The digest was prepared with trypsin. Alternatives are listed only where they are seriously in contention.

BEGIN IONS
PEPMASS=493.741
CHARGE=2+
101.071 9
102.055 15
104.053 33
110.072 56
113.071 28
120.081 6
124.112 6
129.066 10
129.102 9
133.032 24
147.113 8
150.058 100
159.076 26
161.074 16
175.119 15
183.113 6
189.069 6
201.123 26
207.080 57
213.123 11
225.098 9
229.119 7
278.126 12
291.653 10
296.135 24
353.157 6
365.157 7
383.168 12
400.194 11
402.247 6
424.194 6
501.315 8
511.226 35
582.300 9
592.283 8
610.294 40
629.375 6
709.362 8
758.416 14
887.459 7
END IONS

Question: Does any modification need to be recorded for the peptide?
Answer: The answer is no.

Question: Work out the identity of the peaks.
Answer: 101.071: imm. Q | 104.053: imm. M | 110.072: imm. H | 129.066: internal-AG | 150.058: y_1 | 159.076: b_2 | 189.069: y_2-H2O | 207.080: y_2 | 225.098: internal-HS | 278.126: b_3-H2O | 296.135: b_3 | 353.157: internal-HSQ | 365.157: b_4-H2O | 383.168: b_4 | 424.194: internal-AHSQ | 511.226: b_5 | 582.300: a_6 | 592.283: b_6-H2O | 610.294: b_6 | 709.362: b_7

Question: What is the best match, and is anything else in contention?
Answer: SAHSQVVAGM
Certainty: confident, 99%
Lower-ranked matches: none

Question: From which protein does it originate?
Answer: T-kininogen 1 (Map1, P01048), residues 183 to 192; the same sequence is also encoded elsewhere (other genes: 4).